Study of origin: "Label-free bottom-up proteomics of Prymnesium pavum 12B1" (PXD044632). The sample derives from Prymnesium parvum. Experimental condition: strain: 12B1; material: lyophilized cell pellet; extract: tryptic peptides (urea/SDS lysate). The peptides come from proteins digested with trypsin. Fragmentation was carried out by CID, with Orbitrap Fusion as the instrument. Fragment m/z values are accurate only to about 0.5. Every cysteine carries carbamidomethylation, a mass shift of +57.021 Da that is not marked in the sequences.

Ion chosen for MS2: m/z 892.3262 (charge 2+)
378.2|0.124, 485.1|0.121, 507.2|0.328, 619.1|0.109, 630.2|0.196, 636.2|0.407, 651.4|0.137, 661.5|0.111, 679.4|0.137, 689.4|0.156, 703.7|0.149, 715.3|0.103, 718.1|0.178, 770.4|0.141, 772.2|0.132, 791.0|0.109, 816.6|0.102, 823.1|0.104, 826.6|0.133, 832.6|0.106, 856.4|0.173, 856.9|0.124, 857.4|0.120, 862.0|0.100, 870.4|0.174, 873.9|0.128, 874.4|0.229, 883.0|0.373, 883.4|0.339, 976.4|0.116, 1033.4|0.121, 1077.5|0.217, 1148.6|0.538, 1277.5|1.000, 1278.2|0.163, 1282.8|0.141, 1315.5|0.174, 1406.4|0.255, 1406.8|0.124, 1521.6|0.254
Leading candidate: [Formyl]-YYNIHDQDAEEDED 0.85
Modified residues: formylation on the N-terminus; Formula: C74H98N18O34; Calculated mass: 1782.6493 Da; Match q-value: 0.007; Taxon: Prymnesium parvum; Observed mass: 1782.638 Da
Fragment annotation: b10+ 1277.5 | b9+ 1148.6 | y5+ 636.2 | p-H2O++ 883.0 | y4+ 507.2 | b11+ 1406.4 | b12+ 1521.6 | b8+ 1077.5 | y11+ 1315.5 | b11++ 703.7 | y3+ 378.2 | y12++ 715.3